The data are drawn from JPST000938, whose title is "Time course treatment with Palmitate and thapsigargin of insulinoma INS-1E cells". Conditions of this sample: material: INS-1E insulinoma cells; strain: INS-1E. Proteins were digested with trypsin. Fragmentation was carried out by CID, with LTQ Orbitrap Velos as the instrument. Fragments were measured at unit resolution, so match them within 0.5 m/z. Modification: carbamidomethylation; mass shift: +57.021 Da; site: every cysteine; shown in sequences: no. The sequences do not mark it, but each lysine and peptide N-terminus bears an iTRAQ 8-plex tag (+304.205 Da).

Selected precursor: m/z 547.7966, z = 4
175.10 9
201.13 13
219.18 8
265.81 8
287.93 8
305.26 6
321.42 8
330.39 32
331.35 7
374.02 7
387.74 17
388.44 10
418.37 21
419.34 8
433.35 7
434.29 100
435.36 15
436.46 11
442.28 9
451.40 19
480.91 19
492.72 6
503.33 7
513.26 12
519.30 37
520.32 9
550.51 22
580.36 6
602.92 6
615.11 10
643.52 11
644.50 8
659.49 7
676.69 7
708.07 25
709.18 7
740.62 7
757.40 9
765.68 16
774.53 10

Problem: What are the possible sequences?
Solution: LRSIPLDEGEDEAQRR
Probability: 0.99
Other possibilities: nothing close

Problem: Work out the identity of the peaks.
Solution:
175.10: y1
265.81: y4^2
287.93: b2^2
330.39: y5^2
387.74: y6^2 or b4^2
418.37: b1
419.34: b1 M+1
434.29: y11-H2O^3 or y11-NH3^3
442.28: y3-NH3
480.91: y8^2
513.26: y4-NH3
550.51: b7^2
602.92: y10^2
615.11: b8^2
643.52: b9^2 or b3-H2O
708.07: y12^2 or b10^2
757.40: y6-NH3 or b4-NH3
765.68: b11^2
774.53: b4 or y6

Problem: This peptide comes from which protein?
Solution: Cytoplasmic dynein 1 heavy chain 1 (rCG_27764, A6KBM2, Rattus norvegicus), residues 2380 to 2395 (other genes whose proteins hold it: 1).